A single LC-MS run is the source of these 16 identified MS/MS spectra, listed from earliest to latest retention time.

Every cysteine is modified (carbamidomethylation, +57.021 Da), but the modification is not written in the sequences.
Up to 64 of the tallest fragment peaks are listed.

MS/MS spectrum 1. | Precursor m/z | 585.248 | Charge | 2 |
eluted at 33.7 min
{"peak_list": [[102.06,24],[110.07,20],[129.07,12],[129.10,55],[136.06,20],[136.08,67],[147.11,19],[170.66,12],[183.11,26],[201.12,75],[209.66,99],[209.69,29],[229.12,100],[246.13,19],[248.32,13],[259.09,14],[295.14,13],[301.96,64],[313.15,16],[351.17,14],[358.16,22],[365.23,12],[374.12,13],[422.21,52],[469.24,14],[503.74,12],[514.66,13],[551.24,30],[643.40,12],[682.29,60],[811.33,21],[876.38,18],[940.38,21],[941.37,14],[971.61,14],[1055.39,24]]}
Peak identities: 147.11 y1 +K, 351.17 y3 +M[+15.9949]G, 422.21 y4 +A, 551.24 y5 +E, 682.29 y6 +M, 811.33 y7 +E, 940.38 y8 +E, 1055.39 y9 +D, 229.12 b2 +LD, 358.16 b3 +E, 129.10 y1-H2O, 876.38 y8-CH4SO, 201.12 a2, 259.09 int. EE, 374.12 int. DEE, 102.06 imm. E
Leading candidate: LDEEMEAM[+15.9949]GK selected as M+1
Assignment confidence: secure
Modified residues: oxidation on M8
Bonds covered: 8 of 9

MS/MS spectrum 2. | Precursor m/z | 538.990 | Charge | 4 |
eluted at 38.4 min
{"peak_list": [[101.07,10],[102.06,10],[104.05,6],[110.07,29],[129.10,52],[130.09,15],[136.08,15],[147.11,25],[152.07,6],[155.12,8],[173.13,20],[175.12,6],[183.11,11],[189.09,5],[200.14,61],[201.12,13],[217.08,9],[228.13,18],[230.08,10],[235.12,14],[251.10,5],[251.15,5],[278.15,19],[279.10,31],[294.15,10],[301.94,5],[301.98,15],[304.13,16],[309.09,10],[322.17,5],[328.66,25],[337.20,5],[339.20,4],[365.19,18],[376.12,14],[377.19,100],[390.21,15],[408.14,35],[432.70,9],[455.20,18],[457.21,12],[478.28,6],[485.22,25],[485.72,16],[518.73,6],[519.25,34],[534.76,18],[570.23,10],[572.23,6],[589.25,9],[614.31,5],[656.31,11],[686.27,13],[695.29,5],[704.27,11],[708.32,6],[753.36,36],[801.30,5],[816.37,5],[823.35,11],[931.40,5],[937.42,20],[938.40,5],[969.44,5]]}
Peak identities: 175.12 y1 +R, 390.21 y3 +TN, 519.25 y4 +E, 656.31 y5 +H, 328.66 y5(2+), 753.36 y6 +P, 377.19 y6(2+), 969.44 y8 +SE, 534.76 y9(2+) +V, 228.13 b3 +GAV, 365.19 b4 +H, 478.28 b5 +L, 708.32 b7 +DD, 823.35 b8 +D, 432.70 y7-H2O(2+), 101.07 a2, 200.14 a3, 337.20 a4, 189.09 int. SE-CO, 217.08 int. SE, 230.08 int. DN, 235.12 int. PH, 251.15 int. HL, 102.06 imm. E, 104.05 imm. M, 110.07 imm. H
Leading candidate: GAVHLDDDNM[+15.9949]VSEPHETNR selected as M+1
Assignment confidence: secure
Modified residues: oxidation on M10
Bonds covered: 12 of 18

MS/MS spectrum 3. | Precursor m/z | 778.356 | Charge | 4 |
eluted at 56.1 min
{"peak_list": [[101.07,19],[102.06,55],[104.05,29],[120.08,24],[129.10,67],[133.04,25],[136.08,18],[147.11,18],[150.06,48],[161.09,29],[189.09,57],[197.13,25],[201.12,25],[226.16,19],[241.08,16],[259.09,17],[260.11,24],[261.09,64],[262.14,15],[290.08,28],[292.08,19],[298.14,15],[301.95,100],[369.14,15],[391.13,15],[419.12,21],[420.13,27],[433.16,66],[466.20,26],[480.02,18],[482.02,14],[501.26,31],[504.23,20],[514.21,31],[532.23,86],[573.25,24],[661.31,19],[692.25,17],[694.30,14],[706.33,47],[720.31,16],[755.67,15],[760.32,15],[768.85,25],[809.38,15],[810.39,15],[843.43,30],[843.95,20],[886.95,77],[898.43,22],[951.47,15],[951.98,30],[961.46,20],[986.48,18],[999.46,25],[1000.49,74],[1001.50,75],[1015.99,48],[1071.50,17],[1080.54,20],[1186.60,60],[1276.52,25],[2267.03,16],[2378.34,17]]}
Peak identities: 147.11 y1 +K, 262.14 y2 +D, 961.46 y8, 1186.60 y10 +PK, 843.43 y15(2+), 886.95 y16(2+) +S, 951.47 y17(2+) +E, 1015.99 y18(2+) +E, 189.09 b2 +TS, 433.16 b4 +ED, 532.23 b5 +V, 692.25 b6 +C, 129.10 y1-H2O, 501.26 y4-H2O, 1071.50 y19-NH3(2+), 514.21 b5-H2O, 161.09 a2, 504.23 a5, 420.13 int. CMQ, 101.07 imm. Q, 102.06 imm. E, 104.05 imm. M, 133.04 imm. C(cam)
Leading candidate: TSEDVCMQQEESGTLEVPKPEESKEDK selected as M+1
Assignment confidence: probable
Modified residues: only the fixed ones
Bonds covered: 12 of 26

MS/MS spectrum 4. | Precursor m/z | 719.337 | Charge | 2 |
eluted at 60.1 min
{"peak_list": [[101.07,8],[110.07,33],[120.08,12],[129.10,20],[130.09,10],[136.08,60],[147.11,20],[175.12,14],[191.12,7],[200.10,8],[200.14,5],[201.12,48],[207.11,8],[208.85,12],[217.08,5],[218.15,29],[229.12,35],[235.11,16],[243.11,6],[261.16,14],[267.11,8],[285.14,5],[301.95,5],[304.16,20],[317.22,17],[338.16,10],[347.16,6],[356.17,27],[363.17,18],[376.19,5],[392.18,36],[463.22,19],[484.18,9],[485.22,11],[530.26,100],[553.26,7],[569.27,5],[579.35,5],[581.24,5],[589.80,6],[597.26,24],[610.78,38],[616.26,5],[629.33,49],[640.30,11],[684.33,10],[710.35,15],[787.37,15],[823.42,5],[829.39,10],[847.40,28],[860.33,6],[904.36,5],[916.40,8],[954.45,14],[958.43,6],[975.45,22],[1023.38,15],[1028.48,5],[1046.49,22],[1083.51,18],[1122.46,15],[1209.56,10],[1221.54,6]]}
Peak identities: 175.12 y1 +R, 304.16 y2 +E, 530.26 y4 +PE, 629.33 y5 +V, 847.40 y6 +W[+31.9898], 975.45 y7 +Q, 1046.49 y8 +A, 1209.56 y9 +Y, 229.12 b2 +DI, 392.18 b3 +Y, 463.22 b4 +A, 829.39 y6-H2O, 958.43 y7-NH3, 1028.48 y8-H2O, 201.12 a2, 200.10 int. AQ, 207.11 int. YA-CO, 235.11 int. YA, 363.17 int. YAQ, 581.24 int. YAQW[+31.9898], 101.07 imm. Q, 136.08 imm. Y
Leading candidate: DIYAQW[+31.9898]VPEER
Assignment confidence: probable
Modified residues: dioxidation on W6
Bonds covered: 8 of 10

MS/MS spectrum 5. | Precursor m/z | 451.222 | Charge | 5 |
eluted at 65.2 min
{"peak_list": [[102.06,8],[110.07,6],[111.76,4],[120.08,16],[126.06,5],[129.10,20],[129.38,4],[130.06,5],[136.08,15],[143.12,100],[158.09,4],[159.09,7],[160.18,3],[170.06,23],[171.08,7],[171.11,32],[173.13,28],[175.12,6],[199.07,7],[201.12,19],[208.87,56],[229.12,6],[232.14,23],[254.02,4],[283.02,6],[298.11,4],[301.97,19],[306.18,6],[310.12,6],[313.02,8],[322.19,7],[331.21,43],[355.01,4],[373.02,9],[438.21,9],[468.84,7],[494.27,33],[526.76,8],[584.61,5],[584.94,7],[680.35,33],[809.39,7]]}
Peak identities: 175.12 y1 +R, 232.14 y2 +G, 331.21 y3 +V, 494.27 y4 +Y, 680.35 y5 +W, 526.76 y8(2+) +DKE, 584.61 y14(3+), 171.11 b2 +AV, 809.39 b8, 158.09 y1-NH3, 143.12 a2, 173.13 int. SL-CO, 201.12 int. SL, 229.12 int. VE, 310.12 int. N[+0.9840]GH, 438.21 int. N[+0.9840]GHK, 102.06 imm. E, 110.07 imm. H, 120.08 imm. F, 136.08 imm. Y, 159.09 imm. W, 584.94 y14(3+) 13C
Leading candidate: AVESLN[+0.9840]GHKFDDKEWYVGR selected as M+1
Assignment confidence: probable
Modified residues: deamidation on N6
Bonds covered: 9 of 18

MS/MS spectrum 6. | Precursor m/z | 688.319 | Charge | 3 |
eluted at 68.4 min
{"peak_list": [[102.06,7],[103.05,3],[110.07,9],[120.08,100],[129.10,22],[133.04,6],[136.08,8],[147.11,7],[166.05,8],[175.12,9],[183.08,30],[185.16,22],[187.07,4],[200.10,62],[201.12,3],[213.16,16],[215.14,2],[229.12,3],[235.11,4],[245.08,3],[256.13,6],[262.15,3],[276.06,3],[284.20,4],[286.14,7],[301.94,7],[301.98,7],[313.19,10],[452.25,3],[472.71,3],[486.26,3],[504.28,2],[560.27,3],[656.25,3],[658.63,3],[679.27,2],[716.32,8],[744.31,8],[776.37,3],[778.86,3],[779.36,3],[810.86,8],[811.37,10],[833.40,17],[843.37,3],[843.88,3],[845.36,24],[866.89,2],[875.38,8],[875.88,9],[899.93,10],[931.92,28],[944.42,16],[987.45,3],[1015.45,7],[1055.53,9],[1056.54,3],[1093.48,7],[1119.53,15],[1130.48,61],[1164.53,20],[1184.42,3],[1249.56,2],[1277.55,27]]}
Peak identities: 175.12 y1 +R, 262.15 y2 +S, 504.28 y4 +EI, 1119.53 y9, 560.27 y9(2+), 810.86 y13(2+), 875.38 y14(2+) +E, 931.92 y15(2+) +L, 200.10 b2 +AQ, 313.19 b3 +L, 944.42 b16(2+), 778.86 y13-CH4SO(2+), 899.93 y15-CH4SO(2+), 183.08 b2-NH3, 201.12 int. IS, 102.06 imm. E, 110.07 imm. H, 120.08 imm. F, 133.04 imm. C(cam), 779.36 y13-CH4SO(2+) 13C, 875.88 y14(2+) 13C
Leading candidate: AQLECGFHPEIM[+15.9949]EEISR selected as M+1
Assignment confidence: probable
Modified residues: oxidation on M12
Bonds covered: 7 of 16

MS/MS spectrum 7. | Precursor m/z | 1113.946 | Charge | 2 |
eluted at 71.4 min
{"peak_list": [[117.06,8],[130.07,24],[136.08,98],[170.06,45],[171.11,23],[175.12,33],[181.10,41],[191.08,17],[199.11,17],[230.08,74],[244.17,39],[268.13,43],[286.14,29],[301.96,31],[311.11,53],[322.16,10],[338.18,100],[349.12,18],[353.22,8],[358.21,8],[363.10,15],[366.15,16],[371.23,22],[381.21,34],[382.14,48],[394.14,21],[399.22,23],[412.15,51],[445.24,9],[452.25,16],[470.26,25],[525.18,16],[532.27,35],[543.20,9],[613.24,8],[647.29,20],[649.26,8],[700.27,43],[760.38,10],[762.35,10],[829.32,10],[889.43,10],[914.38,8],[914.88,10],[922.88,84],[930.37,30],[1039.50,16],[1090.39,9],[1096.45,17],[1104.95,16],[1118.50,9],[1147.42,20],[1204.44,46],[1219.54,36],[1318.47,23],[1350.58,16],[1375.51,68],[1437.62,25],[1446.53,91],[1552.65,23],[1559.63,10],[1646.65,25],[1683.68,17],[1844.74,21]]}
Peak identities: 244.17 y2 +PK, 358.21 y3 +N, 445.24 y4 +S, 532.27 y5 +S, 647.29 y6 +D, 760.38 y7 +L, 889.43 y8 +E, 1118.50 y10 +ND, 1219.54 y11 +T, 1350.58 y12 +M, 1437.62 y13 +S, 1552.65 y14 +D, 1683.68 y15 +M, 311.11 b2 +YM[+15.9949], 412.15 b3 +T, 543.20 b4 +M, 394.14 b3-H2O, 525.18 b4-H2O, 1090.39 b9-H2O, 136.08 imm. Y
Leading candidate: YM[+15.9949]TMMDSMTNDELDSSNPK selected as M+1
Assignment confidence: secure
Modified residues: oxidation on M2
Bonds covered: 15 of 18

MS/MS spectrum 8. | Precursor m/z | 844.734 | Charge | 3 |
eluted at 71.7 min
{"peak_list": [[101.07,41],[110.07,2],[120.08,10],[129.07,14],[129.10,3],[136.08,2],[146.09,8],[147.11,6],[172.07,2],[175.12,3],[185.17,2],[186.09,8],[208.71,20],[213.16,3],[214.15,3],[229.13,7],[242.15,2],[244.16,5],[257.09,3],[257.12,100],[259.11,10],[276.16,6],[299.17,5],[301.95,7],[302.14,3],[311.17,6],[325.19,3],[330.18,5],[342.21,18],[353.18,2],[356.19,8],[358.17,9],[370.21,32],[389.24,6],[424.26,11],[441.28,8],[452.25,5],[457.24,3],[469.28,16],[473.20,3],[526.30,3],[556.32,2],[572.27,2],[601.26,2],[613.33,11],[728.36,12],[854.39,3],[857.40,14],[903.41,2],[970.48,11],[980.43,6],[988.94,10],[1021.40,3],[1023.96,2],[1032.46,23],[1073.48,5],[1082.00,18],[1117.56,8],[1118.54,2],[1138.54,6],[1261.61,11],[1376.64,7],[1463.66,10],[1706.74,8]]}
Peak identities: 147.11 y1 +K, 276.16 y2 +E, 389.24 y3 +L, 526.30 y4 +H, 728.36 y6 +DS, 857.40 y7 +E, 970.48 y8 +L, 1117.56 y9 +F, 1261.61 y11 +GS, 1376.64 y12 +D, 1463.66 y13 +S, 1706.74 y15 +DQ, 903.41 y16(2+) +V, 988.94 y18(2+) +GN, 1032.46 y19(2+) +S, 1082.00 y20(2+) +V, 1138.54 y21(2+) +I, 129.07 b2 +AG, 257.12 b3 +Q, 370.21 b4 +I, 469.28 b5 +V, 613.33 b7 +SG, 129.10 y1-H2O, 980.43 y18-NH3(2+), 1073.48 y20-NH3(2+), 353.18 b4-NH3, 452.25 b5-NH3, 101.07 a2, 229.13 a3, 342.21 a4, 441.28 a5, 172.07 int. GN, 185.17 int. IV-CO, 186.09 int. GQ, 213.16 int. IV, 214.15 int. QI-CO, 242.15 int. QI, 259.11 int. SGN, 299.17 int. GQI, 358.17 int. VSGN, 110.07 imm. H, 120.08 imm. F
Leading candidate: AGQIVSGNVDQSDGSFLEDSHLEK
Assignment confidence: secure
Modified residues: none
Bonds covered: 19 of 23

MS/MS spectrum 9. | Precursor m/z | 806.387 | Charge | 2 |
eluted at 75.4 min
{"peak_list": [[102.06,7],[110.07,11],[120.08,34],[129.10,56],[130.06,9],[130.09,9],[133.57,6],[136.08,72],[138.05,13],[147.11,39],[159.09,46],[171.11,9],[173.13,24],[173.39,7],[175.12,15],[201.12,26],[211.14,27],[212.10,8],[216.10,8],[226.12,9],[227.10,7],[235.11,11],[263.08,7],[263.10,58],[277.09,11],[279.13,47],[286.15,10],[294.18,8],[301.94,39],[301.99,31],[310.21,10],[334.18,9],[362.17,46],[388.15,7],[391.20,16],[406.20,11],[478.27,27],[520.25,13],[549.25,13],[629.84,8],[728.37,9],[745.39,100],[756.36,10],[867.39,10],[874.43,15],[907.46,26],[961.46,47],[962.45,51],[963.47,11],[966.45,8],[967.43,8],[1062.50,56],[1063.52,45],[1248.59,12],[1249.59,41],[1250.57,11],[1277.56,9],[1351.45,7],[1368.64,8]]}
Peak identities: 175.12 y1 +R, 391.20 y3 +SE, 745.39 y7, 874.43 y8 +E, 961.46 y9 +S, 1062.50 y10 +T, 1248.59 y11 +W, 263.10 b2 +FD, 362.17 b3 +V, 286.15 y2-H2O, 728.37 y7-NH3, 235.11 a2, 334.18 a3, 102.06 imm. E, 120.08 imm. F, 159.09 imm. W, 1249.59 y11 13C
Leading candidate: FDVWTSEPASVSER selected as M+2
Assignment confidence: secure
Modified residues: none
Bonds covered: 8 of 13

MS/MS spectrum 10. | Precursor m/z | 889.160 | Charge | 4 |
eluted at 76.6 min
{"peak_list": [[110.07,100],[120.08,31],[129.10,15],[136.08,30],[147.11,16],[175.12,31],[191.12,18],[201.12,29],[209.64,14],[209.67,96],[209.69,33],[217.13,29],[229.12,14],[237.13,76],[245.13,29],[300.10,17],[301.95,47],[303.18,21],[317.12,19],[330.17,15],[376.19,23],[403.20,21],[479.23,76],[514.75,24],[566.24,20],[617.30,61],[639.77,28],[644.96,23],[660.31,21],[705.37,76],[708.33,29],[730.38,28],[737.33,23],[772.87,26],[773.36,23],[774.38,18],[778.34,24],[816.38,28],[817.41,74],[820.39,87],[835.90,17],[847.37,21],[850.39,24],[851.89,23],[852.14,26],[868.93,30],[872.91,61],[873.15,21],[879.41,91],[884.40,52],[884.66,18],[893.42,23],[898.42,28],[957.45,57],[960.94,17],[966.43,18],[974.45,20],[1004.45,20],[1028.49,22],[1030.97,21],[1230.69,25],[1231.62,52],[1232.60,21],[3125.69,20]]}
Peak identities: 175.12 y1 +R, 705.37 y6, 820.39 y7 +D, 957.45 y8 +H, 479.23 y8(2+), 1028.49 y9 +A, 514.75 y9(2+), 660.31 y12(2+) +GYA, 772.87 y14(2+) +PQ, 816.38 y15(2+) +S, 966.43 y17(2+) +HY, 1030.97 y18(2+) +E, 245.13 b2 +FP, 403.20 b4 +GT, 217.13 a2, 110.07 imm. H, 120.08 imm. F, 136.08 imm. Y
Leading candidate: FPGTTEQNQQM[+15.9949]LVEHYSPQGYAAHDGSWISR selected as M+3
Assignment confidence: probable
Modified residues: oxidation on M11
Bonds covered: 12 of 30

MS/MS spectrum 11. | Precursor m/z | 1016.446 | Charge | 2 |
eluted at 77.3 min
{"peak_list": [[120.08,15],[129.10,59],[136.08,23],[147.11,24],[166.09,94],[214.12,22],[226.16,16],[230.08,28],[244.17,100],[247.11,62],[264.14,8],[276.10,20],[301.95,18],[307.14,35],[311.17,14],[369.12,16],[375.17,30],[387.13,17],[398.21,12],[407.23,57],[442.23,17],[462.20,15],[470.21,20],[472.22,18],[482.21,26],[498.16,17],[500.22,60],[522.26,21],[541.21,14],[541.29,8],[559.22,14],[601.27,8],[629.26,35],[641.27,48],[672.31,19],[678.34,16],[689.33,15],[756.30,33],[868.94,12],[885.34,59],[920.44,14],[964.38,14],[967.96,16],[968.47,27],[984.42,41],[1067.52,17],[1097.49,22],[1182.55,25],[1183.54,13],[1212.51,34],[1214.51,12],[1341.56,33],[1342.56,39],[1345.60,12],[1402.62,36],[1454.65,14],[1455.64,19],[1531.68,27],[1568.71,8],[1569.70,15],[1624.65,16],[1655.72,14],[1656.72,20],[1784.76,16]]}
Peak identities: 147.11 y1 +K, 307.14 y2 +C, 470.21 y3 +Y, 641.27 y5 +GN, 756.30 y6 +D, 885.34 y7 +E, 984.42 y8 +V, 1097.49 y9 +L, 1212.51 y10 +D, 1341.56 y11 +E, 1454.65 y12 +L, 1568.71 y13 +N, 1655.72 y14 +S, 247.11 b2 +VM[+15.9949], 375.17 b3 +Q, 462.20 b4 +S, 689.33 b6 +NL, 129.10 y1-H2O, 311.17 b3-CH4SO, 398.21 b4-CH4SO, 559.22 b5-NH3, 672.31 b6-NH3, 136.08 imm. Y, 1342.56 y11 13C, 1455.64 y12 13C, 1656.72 y14 13C
Leading candidate: VM[+15.9949]QSNLEDLVEDGNYCK selected as M+2
Assignment confidence: secure
Modified residues: oxidation on M2
Bonds covered: 14 of 16

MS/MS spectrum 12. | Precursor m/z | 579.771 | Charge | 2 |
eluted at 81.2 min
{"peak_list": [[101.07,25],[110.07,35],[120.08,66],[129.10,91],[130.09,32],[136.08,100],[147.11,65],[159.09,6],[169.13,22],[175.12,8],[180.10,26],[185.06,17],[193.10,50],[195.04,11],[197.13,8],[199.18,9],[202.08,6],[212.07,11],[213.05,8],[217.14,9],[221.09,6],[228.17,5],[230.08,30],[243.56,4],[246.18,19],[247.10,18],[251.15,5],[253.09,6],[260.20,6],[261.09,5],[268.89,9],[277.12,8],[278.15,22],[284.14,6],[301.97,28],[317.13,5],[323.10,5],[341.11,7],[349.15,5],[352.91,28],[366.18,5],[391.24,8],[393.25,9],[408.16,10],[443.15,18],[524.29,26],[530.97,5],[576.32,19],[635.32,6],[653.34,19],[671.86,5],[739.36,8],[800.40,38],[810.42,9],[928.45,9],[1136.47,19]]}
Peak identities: 147.11 y1 +K, 246.18 y2 +V, 393.25 y3 +F, 524.29 y4 +M, 653.34 y5 +E, 800.40 y6 +F, 230.08 b2 +DN, 129.10 y1-H2O, 130.09 y1-NH3, 228.17 y2-H2O, 635.32 y5-H2O, 212.07 b2-H2O, 213.05 b2-NH3, 341.11 b3-NH3, 202.08 a2, 408.16 int. FEM, 101.07 imm. Q, 120.08 imm. F
Leading candidate: DNQFEMFVK selected as M+1
Assignment confidence: secure
Modified residues: none
Bonds covered: 7 of 8

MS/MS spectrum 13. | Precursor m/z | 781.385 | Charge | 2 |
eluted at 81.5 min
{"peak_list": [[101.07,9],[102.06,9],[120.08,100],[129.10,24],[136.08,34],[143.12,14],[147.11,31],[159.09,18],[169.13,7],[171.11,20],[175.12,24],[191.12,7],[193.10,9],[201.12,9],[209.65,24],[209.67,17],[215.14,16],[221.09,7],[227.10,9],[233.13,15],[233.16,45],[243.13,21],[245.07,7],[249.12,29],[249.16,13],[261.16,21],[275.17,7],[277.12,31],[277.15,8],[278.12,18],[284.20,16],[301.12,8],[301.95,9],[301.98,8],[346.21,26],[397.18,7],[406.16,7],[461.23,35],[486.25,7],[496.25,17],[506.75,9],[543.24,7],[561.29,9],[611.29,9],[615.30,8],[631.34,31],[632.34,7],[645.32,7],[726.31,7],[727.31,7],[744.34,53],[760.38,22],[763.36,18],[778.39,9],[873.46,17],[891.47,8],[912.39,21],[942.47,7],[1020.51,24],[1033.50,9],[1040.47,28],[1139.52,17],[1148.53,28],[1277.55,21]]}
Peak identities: 147.11 y1 +K, 275.17 y2 +Q, 346.21 y3 +A, 461.23 y4 +D, 631.34 y6 +GI, 760.38 y7 +E, 873.46 y8 +L, 1033.50 y9 +C, 1148.53 y10 +D, 1277.55 y11 +E, 171.11 b2 +LG, 284.20 b3 +L, 129.10 y1-H2O, 143.12 a2, 101.07 imm. Q, 102.06 imm. E
Leading candidate: LGLEDCLEGIDAQK selected as M+1
Assignment confidence: secure
Modified residues: only the fixed ones
Bonds covered: 11 of 13

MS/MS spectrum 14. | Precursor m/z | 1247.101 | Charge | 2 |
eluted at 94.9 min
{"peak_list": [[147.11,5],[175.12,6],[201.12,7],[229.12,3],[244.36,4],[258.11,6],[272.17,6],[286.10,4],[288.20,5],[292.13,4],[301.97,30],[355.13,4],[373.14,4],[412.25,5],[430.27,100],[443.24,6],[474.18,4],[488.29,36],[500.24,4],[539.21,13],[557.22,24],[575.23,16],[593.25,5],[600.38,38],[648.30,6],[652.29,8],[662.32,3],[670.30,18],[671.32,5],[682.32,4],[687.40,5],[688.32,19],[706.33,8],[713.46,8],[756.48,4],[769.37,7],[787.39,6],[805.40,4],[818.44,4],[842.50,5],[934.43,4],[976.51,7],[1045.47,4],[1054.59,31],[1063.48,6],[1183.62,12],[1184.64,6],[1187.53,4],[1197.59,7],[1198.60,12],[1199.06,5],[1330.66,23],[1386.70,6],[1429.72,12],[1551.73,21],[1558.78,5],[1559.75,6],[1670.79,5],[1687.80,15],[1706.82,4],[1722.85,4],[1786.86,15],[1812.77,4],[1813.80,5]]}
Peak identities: 147.11 y1 +K, 430.27 y4 +PSV, 600.38 y6 +GL, 713.46 y7 +I, 842.50 y8 +E, 1054.59 y10 +PD, 1183.62 y11 +E, 1330.66 y12 +M[+15.9949], 1429.72 y13 +V, 1558.78 y14 +E, 1687.80 y15 +E, 1786.86 y16 +V, 593.25 b6, 706.33 b7 +I, 805.40 b8 +V, 934.43 b9 +E, 1063.48 b10 +E, 412.25 y4-H2O, 1670.79 y15-NH3, 286.10 b3-H2O, 373.14 b4-H2O, 474.18 b5-H2O, 575.23 b6-H2O, 688.32 b7-H2O, 787.39 b8-H2O, 1045.47 b10-H2O, 201.12 int. VE-CO, 229.12 int. VE
Leading candidate: DSTSTTIVEEVM[+15.9949]EPDEIGLPSVK selected as M+1
Assignment confidence: secure
Modified residues: oxidation on M12
Bonds covered: 13 of 22

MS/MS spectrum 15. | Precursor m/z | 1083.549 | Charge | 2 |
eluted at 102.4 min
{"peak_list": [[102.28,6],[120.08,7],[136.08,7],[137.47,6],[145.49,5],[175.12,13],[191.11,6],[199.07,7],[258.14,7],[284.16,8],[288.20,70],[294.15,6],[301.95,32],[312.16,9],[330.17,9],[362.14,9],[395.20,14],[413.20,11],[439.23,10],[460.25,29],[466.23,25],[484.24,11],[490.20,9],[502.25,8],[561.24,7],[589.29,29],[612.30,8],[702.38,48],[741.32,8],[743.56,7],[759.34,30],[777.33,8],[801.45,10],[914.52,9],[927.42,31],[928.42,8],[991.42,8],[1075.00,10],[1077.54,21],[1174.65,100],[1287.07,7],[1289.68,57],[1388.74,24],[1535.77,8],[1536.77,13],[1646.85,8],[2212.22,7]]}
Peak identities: 175.12 y1 +R, 288.20 y2 +I, 460.25 y4 +GD, 589.29 y5 +E, 702.38 y6 +L, 801.45 y7 +V, 914.52 y8 +L, 1174.65 y10 +PY, 1289.68 y11 +D, 1388.74 y12 +V, 1535.77 y13 +M[+15.9949], 330.17 b3 +ESL, 502.25 b5 +TA, 777.33 b7 +QM[+15.9949], 991.42 b9 +VD, 199.07 b2-H2O, 312.16 b3-H2O, 413.20 b4-H2O, 484.24 b5-H2O, 612.30 b6-H2O, 759.34 b7-H2O, 362.14 int. M[+15.9949]VD, 490.20 int. QM[+15.9949]VD, 136.08 imm. Y, 1536.77 y13 13C
Leading candidate: ESLTAQM[+15.9949]VDPYLVLEGDIR selected as M+1
Assignment confidence: secure
Modified residues: oxidation on M7
Bonds covered: 13 of 18

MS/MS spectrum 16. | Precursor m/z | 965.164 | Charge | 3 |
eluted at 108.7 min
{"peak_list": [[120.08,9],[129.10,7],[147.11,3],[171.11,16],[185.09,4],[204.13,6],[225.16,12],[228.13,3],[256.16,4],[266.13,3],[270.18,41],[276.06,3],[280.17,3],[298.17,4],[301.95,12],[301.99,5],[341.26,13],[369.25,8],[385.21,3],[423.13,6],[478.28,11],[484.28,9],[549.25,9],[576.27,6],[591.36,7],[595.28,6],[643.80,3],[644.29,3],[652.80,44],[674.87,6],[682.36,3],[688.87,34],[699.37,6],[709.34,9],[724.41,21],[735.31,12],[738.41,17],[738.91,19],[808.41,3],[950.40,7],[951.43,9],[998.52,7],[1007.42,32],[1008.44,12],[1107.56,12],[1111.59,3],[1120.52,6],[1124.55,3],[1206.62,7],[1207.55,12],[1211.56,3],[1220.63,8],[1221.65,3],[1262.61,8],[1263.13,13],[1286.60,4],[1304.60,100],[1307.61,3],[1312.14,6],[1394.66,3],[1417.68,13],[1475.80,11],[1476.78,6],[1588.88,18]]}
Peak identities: 147.11 y1 +K, 204.13 y2 +G, 549.25 y5 +SEE, 735.31 y7 +GE, 950.40 y9 +SQ, 1007.42 y10 +G, 1120.52 y11 +L, 1207.55 y12 +S, 1304.60 y13 +P, 652.80 y13(2+), 1417.68 y14 +I, 709.34 y14(2+), 1262.61 y23(2+), 1312.14 y24(2+) +V, 171.11 b2 +IG, 270.18 b3 +V, 369.25 b4 +V, 484.28 b5 +D, 699.37 b7 +SQ, 998.52 b9 +WI, 688.87 b12(2+) +IHQ, 1475.80 b13 +V, 738.41 b13(2+), 1588.88 b14 +I, 129.10 y1-H2O, 266.13 y5-H2O(2+), 595.28 y12-H2O(2+), 1286.60 y13-H2O, 643.80 y13-H2O(2+), 644.29 y13-NH3(2+), 341.26 a4, 185.09 int. PS, 228.13 int. QV, 256.16 int. GVV, 280.17 int. IPS-H2O, 298.17 int. IPS, 478.28 int. IHQV, 738.91 b13(2+) 13C
Leading candidate: IGVVDSQWIIHQVIPSLGSQGESEEGK selected as M+1
Assignment confidence: secure
Modified residues: none
Bonds covered: 17 of 26

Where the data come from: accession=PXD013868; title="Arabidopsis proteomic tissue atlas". Organism: Arabidopsis thaliana. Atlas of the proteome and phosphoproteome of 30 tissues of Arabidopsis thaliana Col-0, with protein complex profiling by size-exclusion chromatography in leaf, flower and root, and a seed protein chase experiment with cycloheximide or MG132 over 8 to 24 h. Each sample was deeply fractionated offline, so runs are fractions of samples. Sample conditions: strain: Columbia-0; genotype: wild type. Digestion enzyme: trypsin. The measurements used Q Exactive HF as the mass spectrometer and HCD for fragmentation.